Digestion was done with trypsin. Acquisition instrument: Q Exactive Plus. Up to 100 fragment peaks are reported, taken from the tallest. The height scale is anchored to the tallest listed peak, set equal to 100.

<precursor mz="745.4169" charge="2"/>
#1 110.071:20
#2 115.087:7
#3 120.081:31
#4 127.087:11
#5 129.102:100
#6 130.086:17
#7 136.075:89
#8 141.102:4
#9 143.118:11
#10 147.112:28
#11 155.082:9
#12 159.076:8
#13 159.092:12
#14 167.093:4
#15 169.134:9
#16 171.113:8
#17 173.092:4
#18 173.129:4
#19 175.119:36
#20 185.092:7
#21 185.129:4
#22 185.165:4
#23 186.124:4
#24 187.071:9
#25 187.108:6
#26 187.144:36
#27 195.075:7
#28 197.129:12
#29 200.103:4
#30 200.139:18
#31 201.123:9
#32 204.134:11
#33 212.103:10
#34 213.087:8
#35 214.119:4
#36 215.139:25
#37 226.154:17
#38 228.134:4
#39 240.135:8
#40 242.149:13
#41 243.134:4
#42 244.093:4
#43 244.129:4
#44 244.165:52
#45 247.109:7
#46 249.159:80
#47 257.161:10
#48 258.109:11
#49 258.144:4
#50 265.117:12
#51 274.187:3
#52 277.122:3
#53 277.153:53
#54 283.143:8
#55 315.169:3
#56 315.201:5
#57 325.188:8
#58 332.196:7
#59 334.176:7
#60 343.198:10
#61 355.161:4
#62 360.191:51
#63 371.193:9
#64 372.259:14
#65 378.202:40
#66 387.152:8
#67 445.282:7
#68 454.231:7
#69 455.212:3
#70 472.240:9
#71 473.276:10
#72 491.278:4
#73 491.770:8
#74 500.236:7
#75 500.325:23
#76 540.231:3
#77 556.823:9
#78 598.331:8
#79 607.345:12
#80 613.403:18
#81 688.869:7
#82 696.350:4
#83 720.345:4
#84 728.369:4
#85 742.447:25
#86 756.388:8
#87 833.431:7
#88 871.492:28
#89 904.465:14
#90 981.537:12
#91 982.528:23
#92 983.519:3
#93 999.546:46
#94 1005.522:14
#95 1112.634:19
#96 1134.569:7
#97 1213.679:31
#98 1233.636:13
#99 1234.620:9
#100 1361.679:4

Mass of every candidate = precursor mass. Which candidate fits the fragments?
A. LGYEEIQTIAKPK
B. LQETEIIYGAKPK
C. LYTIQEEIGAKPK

C.

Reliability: 0.99
Peak identities: 129.10 y1-H2O | 130.09 y1-NH3 | 136.08 immonium Y | 143.12 internal-IG-CO | 147.11 y1 | 171.11 internal-IG | 187.14 internal-TI-CO | 197.13 internal-TI-H2O | 200.14 internal-AK | 215.14 internal-TI | 226.15 y2-H2O | 242.15 internal-IQ | 243.13 internal-EI | 244.17 y2 | 247.11 internal-YT-H2O | 249.16 a2 | 257.16 internal-GAK | 258.11 internal-QE | 265.12 internal-YT | 277.15 b2 | 325.19 internal-TIQ-H2O | 343.20 internal-TIQ | 360.19 b3-H2O | 371.19 internal-IQE | 372.26 y3 | 378.20 b3 | 387.15 internal-QEE | 472.24 internal-TIQE | 473.28 b4-H2O | 491.28 b4 | 491.77 y9-NH3^2 | 500.24 internal-IQEE | 500.33 y5 | 556.82 y10^2 | 598.33 y11-H2O^2 | 607.35 y11^2 | 613.40 y6 | 688.87 y12^2 | 742.45 y7 | 871.49 y8 | 981.54 y9-H2O | 982.53 y9-NH3 | 999.55 y9 | 1112.63 y10 | 1213.68 y11